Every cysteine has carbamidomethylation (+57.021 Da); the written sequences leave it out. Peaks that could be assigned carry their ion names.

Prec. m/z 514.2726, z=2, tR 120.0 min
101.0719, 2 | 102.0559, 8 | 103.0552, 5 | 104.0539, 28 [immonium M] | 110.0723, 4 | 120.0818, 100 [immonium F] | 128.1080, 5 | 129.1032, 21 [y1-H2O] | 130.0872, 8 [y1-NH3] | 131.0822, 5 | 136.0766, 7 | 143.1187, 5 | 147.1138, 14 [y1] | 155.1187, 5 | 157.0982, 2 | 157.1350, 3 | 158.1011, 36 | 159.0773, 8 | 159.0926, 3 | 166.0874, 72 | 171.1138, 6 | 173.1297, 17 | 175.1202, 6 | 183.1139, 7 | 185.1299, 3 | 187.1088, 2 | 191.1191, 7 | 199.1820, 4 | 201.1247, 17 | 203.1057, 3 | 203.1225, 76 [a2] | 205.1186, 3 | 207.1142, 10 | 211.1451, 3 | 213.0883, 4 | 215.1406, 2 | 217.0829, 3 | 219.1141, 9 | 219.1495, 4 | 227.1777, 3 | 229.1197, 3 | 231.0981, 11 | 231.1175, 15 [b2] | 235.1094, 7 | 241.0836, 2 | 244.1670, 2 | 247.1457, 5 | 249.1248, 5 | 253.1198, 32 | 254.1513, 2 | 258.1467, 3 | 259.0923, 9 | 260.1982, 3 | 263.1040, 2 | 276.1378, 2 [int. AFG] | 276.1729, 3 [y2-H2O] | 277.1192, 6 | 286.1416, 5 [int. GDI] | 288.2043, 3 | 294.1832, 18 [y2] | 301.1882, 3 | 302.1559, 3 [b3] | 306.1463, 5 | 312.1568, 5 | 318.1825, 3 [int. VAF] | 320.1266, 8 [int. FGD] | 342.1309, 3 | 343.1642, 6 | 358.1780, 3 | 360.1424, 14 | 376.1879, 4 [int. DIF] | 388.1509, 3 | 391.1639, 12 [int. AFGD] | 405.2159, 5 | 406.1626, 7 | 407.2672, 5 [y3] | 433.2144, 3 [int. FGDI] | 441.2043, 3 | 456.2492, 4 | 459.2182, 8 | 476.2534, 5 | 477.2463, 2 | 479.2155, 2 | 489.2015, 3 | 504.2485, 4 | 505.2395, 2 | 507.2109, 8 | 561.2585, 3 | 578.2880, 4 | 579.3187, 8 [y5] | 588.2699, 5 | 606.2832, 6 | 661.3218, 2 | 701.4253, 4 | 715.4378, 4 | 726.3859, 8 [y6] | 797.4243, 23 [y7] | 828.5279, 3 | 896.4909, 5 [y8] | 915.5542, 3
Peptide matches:
1) MVAFGDIFK (confidence 0.99)
Modified residues: none
Explained intensity: 42%
Bonds covered: 7 of 8
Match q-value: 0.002
From protein: Mitochondrial thiamine pyrophosphate carrier 1 (YHM2, Q59NH3)
Position in protein: 283-291
Taxon: Candida albicans
Precursor neutral mass: 1026.531 Da
Specificity: one end was not made by the enzyme

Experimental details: Sample: Candida albicans. Experimental condition: material: isolated mitochondria; extract: FASP trypsin digest. The proteins underwent trypsin digestion. Fragmentation was carried out by HCD, with LTQ Orbitrap Elite as the instrument.